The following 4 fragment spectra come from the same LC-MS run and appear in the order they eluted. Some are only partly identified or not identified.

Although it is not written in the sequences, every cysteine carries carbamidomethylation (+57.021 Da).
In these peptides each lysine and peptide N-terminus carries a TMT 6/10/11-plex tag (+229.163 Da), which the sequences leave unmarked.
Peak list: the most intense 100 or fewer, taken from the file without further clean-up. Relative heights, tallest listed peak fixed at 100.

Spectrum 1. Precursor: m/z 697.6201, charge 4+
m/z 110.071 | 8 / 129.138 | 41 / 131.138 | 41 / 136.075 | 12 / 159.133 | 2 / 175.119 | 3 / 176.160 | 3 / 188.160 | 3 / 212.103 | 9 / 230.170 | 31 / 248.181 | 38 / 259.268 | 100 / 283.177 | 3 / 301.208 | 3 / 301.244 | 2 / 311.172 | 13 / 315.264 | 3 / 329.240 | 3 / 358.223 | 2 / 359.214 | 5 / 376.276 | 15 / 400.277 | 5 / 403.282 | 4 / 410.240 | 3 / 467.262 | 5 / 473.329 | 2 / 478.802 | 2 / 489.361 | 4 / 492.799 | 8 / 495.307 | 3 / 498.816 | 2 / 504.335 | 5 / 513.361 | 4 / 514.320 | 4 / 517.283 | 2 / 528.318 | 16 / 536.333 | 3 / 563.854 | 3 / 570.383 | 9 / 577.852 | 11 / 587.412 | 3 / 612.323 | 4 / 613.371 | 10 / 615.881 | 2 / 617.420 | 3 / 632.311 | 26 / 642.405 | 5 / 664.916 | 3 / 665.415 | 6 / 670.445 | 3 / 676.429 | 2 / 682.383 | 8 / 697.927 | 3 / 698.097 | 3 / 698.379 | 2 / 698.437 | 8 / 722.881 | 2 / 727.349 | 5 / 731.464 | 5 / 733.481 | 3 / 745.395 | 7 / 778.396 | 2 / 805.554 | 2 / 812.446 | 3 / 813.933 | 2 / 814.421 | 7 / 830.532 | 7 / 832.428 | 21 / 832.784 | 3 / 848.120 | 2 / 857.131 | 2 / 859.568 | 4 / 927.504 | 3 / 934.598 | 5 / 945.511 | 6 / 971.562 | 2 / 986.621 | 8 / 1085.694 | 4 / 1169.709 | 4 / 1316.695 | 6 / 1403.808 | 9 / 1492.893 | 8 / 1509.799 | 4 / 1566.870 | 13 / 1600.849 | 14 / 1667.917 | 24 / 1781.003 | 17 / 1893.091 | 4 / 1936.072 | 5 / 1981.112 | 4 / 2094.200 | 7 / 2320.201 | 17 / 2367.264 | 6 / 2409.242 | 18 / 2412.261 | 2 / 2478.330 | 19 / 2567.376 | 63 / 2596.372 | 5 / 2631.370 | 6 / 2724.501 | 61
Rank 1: AVIETLDKYYNQYN[+0.9840]SNVHR picked at isotope +1
Confidence in the match: medium
Alternatives: none
Labelled peaks: 175.12 is y1 | 612.32 is y5 | 727.35 is y6 | 301.21 is b1 | 400.28 is b2 | 513.36 is b3 | 642.41 is b4 | 971.56 is b7 | 664.92 is b8^2+ | 110.07 is immonium H | 136.08 is immonium Y | 230.17 is tag ion | 129.14 is tag reporter | 131.14 is tag reporter | 665.42 is b8^2+ iso1

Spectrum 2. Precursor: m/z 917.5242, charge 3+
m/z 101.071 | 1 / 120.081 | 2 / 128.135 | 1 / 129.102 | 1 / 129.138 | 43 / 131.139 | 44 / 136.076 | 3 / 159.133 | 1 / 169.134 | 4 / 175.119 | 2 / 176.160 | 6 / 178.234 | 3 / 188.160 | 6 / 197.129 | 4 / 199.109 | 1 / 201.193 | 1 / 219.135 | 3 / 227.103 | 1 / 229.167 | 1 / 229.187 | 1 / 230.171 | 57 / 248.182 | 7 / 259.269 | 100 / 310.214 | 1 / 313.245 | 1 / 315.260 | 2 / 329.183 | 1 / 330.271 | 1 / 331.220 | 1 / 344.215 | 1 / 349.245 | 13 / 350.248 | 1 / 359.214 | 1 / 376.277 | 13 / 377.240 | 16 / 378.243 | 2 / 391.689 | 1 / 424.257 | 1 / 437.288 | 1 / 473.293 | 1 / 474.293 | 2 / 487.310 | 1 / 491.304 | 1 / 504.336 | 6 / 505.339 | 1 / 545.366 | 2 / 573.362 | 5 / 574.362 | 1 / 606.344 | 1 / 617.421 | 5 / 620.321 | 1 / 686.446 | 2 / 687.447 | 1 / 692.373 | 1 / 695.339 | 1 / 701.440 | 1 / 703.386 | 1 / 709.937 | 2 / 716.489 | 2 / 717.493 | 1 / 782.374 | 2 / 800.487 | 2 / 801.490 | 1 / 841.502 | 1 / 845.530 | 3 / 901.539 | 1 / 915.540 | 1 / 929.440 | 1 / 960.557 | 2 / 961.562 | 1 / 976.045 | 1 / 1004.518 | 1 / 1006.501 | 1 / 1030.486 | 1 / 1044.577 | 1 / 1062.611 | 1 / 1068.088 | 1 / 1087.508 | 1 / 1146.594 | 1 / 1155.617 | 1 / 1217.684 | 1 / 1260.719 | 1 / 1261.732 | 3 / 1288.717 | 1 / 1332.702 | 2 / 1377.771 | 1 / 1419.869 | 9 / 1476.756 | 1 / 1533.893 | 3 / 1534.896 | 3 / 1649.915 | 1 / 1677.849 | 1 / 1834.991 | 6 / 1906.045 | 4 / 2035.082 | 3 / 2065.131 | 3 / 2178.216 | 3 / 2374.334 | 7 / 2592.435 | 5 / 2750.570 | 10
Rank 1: not identified

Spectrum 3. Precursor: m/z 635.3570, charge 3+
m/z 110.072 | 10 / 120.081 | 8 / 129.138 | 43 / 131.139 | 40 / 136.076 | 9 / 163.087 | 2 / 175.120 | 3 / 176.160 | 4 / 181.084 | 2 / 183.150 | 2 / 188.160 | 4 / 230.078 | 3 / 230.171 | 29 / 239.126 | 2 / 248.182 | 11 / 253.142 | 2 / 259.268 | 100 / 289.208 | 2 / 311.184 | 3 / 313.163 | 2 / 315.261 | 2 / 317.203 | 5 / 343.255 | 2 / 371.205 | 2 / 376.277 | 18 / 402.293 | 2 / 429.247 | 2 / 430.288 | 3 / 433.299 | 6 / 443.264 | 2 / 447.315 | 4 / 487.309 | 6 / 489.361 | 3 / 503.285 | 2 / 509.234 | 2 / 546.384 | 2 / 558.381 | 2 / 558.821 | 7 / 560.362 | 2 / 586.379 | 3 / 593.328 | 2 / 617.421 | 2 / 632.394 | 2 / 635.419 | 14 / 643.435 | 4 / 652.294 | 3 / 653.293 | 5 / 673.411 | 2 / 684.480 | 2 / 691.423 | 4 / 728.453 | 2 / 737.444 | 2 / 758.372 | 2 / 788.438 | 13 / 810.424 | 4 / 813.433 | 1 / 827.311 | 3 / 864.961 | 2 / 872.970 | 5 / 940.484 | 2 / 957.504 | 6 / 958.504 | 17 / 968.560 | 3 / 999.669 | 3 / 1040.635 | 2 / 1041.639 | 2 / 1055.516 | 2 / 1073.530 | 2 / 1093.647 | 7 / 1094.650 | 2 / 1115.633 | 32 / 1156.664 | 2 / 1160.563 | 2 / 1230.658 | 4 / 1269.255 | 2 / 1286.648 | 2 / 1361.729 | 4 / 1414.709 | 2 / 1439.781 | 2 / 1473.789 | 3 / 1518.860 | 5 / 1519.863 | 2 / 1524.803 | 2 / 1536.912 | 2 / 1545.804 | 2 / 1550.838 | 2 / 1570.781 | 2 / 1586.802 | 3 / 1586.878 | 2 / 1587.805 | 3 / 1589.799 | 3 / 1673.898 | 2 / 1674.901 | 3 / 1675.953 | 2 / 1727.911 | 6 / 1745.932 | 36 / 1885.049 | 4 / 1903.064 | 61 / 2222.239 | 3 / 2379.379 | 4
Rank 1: SIGVSNFSLEQLK with an aluminium ion in place of three protons (+23.958 Da); the site is not settled
Confidence in the match: low
Alternatives: none
Labelled peaks: 376.28 is y1 | 489.36 is y2 | 617.42 is y3 | 317.20 is b1 | 430.29 is b2 | 487.31 is b3 | 586.38 is b4 | 673.41 is b5 | 289.21 is a1 | 402.29 is a2 | 558.38 is a4 | 120.08 is immonium F | 230.17 is tag ion | 129.14 is tag reporter | 131.14 is tag reporter

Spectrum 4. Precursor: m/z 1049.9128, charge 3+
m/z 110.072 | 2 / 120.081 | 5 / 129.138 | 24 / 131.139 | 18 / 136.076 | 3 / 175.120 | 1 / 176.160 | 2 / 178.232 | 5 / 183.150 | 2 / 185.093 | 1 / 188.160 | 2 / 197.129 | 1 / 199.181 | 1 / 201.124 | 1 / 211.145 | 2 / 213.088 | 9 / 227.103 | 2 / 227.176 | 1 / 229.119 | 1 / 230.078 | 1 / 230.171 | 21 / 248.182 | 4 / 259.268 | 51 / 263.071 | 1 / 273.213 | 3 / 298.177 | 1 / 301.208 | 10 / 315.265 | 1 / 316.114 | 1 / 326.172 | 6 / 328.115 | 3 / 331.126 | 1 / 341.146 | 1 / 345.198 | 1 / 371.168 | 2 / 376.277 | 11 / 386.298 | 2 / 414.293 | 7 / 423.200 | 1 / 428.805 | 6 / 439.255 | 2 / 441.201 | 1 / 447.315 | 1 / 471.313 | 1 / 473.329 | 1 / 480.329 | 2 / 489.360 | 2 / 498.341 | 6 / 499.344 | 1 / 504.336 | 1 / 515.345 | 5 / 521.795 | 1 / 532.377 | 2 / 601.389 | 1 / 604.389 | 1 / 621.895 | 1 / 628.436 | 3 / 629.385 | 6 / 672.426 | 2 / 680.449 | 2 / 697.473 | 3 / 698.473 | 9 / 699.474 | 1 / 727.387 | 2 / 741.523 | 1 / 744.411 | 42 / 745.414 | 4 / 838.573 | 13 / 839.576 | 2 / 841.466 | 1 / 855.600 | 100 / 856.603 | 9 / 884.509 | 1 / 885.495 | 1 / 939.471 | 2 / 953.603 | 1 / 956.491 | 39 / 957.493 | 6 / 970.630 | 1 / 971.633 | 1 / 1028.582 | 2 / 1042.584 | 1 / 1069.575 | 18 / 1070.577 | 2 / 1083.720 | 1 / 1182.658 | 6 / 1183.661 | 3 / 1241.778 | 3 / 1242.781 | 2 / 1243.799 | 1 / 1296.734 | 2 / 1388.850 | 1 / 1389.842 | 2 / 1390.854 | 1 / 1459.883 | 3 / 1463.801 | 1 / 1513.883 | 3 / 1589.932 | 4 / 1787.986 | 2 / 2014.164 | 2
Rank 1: ALTNDPDILLM[+15.9949]DEAFSALDPLIRK picked at isotope +2
Confidence in the match: high
Alternatives: none
Labelled peaks: 376.28 is y1 | 532.38 is y2 | 855.60 is y5 | 970.63 is y6 | 1083.72 is y7 | 1241.78 is y9 | 1388.85 is y10 | 1459.88 is y11 | 301.21 is b1 | 414.29 is b2 | 515.35 is b3 | 629.39 is b4 | 744.41 is b5 | 841.47 is b6 | 956.49 is b7 | 1069.58 is b8 | 1182.66 is b9 | 628.44 is y3-17 | 741.52 is y4-17 | 838.57 is y5-17 | 953.60 is y6-17 | 727.39 is b5-17 | 939.47 is b7-17 | 273.21 is a1 | 386.30 is a2 | 601.39 is a4 | 183.15 is int. PL-28 | 185.09 is int. DP-28 | 199.18 is int. IL-28 | 201.12 is int. DI-28 | 211.15 is int. PL | 213.09 is int. DP | 227.18 is int. IL | 229.12 is int. DI | 230.08 is int. ND | 263.07 is int. M[+15.9949]D | 316.11 is int. DEA | 326.17 is int. PDI | 328.12 is int. DPD | 331.13 is int. TND | 439.26 is int. PDIL | 441.20 is int. DPDI | 480.33 is int. PLIR | 120.08 is immonium F | 230.17 is tag ion | 129.14 is tag reporter | 131.14 is tag reporter | 745.41 is b5 iso1 | 839.58 is y5-17 iso1 | 856.60 is y5 iso1 | 957.49 is b7 iso1 | 971.63 is y6 iso1 | 1070.58 is b8 iso1 | 1183.66 is b9 iso1 | 1242.78 is y9 iso1 | 1389.84 is y10 iso1 | 1390.85 is y10 iso2

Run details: Derived from Bacillus subtilis PY79. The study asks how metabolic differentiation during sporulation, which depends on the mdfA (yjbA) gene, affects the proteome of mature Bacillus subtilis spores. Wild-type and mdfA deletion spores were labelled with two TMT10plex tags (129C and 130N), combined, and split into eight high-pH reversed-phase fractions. The sample: strain: PY79; material: mature spores; extract: high pH reversed-phase peptide fraction; fraction: 5. The proteins underwent trypsin digestion. MS used: Orbitrap Fusion.